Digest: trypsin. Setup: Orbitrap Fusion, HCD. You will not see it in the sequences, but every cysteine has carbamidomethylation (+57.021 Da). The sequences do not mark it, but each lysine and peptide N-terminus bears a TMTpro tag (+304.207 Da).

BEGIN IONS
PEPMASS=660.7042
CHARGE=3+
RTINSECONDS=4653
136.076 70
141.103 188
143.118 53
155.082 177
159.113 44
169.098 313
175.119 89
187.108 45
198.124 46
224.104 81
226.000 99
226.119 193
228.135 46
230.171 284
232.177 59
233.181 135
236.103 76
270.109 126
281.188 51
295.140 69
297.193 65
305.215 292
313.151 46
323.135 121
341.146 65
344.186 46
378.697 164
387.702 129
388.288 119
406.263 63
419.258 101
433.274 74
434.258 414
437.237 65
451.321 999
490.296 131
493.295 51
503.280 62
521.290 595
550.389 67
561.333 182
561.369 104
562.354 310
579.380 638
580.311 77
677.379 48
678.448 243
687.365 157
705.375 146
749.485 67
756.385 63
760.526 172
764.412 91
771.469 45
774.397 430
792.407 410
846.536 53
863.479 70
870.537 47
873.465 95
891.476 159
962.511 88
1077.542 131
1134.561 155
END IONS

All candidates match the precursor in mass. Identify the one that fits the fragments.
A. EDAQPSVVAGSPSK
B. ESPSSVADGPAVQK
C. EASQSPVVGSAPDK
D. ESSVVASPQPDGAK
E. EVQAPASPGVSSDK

Selected: B, ESPSSVADGPAVQK.

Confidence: 0.99
Fragment assignments: internal-PA-CO = 141.103, internal-GP = 155.082, internal-SV-CO = 159.113, internal-PA = 169.098, internal-SV = 187.108, internal-GPA = 226.119, internal-VQ = 228.135, internal-DGP = 270.109, tag ion = 305.215, internal-ADGP = 341.146, a1+ = 406.263, b1+ = 434.258, y1+ = 451.321, a2+ = 493.295, b2-H2O+ = 503.280, b2+ = 521.290, y2-H2O+ = 561.369, y2-NH3+ = 562.354, y2+ = 579.380, a4+ = 677.379, y3+ = 678.448, b4-H2O+ = 687.365, b4+ = 705.375, y4+ = 749.485, a5+ = 764.412, b5-H2O+ = 774.397, b5+ = 792.407, y5+ = 846.536, a6+ = 863.479, b6-H2O+ = 873.465, b6+ = 891.476, b7+ = 962.511, b8+ = 1077.542, b9+ = 1134.561